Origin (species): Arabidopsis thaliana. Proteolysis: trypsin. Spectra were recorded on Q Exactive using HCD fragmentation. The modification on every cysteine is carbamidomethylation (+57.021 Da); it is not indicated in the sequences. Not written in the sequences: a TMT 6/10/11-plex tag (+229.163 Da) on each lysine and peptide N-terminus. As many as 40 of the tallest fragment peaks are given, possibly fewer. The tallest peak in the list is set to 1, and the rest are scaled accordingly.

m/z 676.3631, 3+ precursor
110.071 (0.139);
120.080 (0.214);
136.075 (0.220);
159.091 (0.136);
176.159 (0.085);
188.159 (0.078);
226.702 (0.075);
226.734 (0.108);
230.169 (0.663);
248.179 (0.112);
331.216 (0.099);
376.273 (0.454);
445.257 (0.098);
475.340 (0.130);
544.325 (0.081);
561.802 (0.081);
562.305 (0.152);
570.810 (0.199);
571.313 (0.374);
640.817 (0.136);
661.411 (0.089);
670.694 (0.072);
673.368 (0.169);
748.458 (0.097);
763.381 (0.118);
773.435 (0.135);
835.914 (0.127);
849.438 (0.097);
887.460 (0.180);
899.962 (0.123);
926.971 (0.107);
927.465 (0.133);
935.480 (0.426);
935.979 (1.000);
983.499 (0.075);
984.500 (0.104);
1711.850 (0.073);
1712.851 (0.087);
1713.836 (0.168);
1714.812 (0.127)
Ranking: not identified
Observed mass: 2026.067 Da